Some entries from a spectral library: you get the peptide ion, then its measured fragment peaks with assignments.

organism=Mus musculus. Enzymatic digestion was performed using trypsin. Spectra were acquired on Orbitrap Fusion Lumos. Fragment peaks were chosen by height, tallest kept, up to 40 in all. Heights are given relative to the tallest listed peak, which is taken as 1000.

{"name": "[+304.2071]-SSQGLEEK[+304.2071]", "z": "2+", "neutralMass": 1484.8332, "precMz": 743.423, "peaks": [[110.071,30],[136.075,26],[175.118,33],[181.579,45],[230.170,324],[248.193,37],[305.214,258,"cleaved tag"],[364.251,52,"a1"],[388.287,63],[392.246,164,"b1"],[433.272,53],[434.255,29],[451.319,298,"y1"],[479.279,111,"b2"],[552.365,32],[579.341,45,"a3"],[580.362,146,"y2"],[607.336,130,"b3"],[664.357,156,"b4"],[709.404,118,"y3"],[749.448,123],[777.433,27],[777.480,42],[778.445,73],[879.505,56,"y5"],[880.511,75],[906.484,79,"b6"],[907.486,119],[1035.524,138,"b7"],[1054.542,29],[1095.601,53],[1101.564,31],[1164.624,29],[1182.636,56],[1257.678,53],[1311.702,124],[1328.851,50],[1329.717,1000],[1330.871,42],[1331.853,32]]}
Probability: 99%

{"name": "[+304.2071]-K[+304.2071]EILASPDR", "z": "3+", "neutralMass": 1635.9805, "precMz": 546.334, "peaks": [[110.071,220],[136.075,84],[175.118,645,"y1"],[181.579,80],[230.170,271],[305.214,254,"cleaved tag"],[323.224,108],[370.172,165,"y3-NH3"],[388.287,79],[418.298,121],[433.273,201],[433.783,112,"b2++"],[451.320,247],[474.230,76,"y4"],[490.325,123,"b3++"],[582.389,102,"b5++"],[658.351,83,"y6"],[732.929,82],[740.436,338],[771.436,139,"y7"],[900.479,142,"y8"],[1092.727,155,"b4"],[1250.703,157],[1299.696,76],[1304.721,205],[1309.729,139],[1316.725,183],[1318.718,176],[1319.732,227],[1322.736,360],[1324.745,486],[1326.753,570],[1328.752,366],[1347.725,96],[1350.733,127],[1354.750,104],[1461.840,130],[1476.853,464],[1480.868,1000],[1636.985,366,"prec"]]}
Probability: 99%

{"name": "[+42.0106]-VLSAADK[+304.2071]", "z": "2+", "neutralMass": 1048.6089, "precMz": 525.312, "peaks": [[110.071,145],[120.081,135],[136.075,71],[142.086,71,"b1"],[159.076,152],[175.119,71],[183.112,171],[187.071,117],[195.076,71],[198.087,72],[201.123,76],[213.087,80],[216.098,158],[230.170,216],[254.149,125],[255.170,211,"b2"],[270.108,80],[305.214,305,"cleaved tag"],[324.191,341,"b3-H2O"],[362.236,149],[376.287,218],[388.287,107],[395.228,105,"b4-H2O"],[404.282,796],[451.319,770,"y1"],[475.319,139],[507.331,98],[535.322,1000],[558.356,83],[566.346,438,"y2"],[611.349,229],[620.411,85],[637.382,400,"y3"],[648.406,276],[691.393,542,"y4-NH3"],[705.427,337],[708.419,134,"y4"],[795.451,128,"y5"],[834.469,107],[873.497,75]]}
Probability: 99%